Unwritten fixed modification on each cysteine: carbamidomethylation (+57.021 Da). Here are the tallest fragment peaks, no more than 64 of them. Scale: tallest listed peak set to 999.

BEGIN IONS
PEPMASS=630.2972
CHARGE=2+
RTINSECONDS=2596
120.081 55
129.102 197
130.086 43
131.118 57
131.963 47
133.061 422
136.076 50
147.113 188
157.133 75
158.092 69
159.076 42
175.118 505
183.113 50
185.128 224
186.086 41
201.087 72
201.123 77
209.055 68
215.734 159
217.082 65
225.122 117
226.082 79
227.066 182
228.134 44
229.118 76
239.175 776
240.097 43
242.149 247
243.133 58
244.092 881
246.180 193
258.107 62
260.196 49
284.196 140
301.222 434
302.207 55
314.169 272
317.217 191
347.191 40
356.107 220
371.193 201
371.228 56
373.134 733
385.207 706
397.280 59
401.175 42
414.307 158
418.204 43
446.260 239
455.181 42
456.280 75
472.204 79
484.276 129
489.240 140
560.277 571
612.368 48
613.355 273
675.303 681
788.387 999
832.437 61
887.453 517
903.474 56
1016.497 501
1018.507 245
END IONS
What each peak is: y1-17 = 158.09 | y1 = 175.12 | int. AN = 186.09 | int. EV-28 = 201.12 | b2-18 = 226.08 | b2-17 = 227.07 | int. EV = 229.12 | int. QE-18 = 240.10 | b2 = 244.09 | int. QE = 258.11 | b3-17 = 356.11 | int. IDAA = 371.19 | b3 = 373.13 | y3-17 = 401.18 | y3 = 418.20 | b4-17 = 455.18 | b4 = 472.20 | y4 = 489.24 | y5 = 560.28 | y6 = 675.30 | y7 = 788.39 | y8 = 887.45 | y9 = 1016.50
Likeliest peptide: DQEVIDAANER
Match confidence: 0.99
Chemical formula: C50H82N16O22
Calculated monoisotopic mass: 1258.5790 Da
Precursor mass error: +0.7 ppm
Intensity explained: 51%
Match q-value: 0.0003
Neutral mass: 1258.580 Da

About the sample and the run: The protease used was trypsin. Measured on Q Exactive HF.